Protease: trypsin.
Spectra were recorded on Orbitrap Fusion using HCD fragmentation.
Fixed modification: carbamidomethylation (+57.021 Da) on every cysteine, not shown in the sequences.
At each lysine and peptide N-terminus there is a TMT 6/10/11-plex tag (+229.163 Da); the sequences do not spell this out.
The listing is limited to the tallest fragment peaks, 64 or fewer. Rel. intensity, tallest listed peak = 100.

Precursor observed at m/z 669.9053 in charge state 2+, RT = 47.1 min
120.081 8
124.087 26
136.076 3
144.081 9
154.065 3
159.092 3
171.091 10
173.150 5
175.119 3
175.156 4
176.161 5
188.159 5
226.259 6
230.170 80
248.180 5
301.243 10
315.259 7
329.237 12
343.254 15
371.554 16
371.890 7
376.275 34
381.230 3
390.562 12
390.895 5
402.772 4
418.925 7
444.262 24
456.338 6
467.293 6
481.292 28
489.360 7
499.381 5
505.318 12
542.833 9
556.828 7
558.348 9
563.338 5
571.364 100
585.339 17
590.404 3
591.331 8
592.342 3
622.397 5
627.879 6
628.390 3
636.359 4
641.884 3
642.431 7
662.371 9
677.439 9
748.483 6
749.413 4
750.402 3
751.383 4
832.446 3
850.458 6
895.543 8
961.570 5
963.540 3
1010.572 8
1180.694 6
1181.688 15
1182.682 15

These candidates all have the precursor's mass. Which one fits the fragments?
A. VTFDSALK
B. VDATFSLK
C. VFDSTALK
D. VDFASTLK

D, VDFASTLK. The matched b and y ions number 6 for A, 8 for B, 8 for C and 14 for D.

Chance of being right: 99%
Marked peaks: immonium F 120.081 | cleaved tag 230.170 | a1 301.243 | b1 329.237 | y1 376.275 | b2 444.262 | y2 489.360 | a3 563.338 | y3 590.404 | b3 591.331 | b4 662.371 | y4 677.439 | y5 748.483 | b5 749.413 | b6-H2O 832.446 | b6 850.458 | y6 895.543 | b7 963.540 | y7 1010.572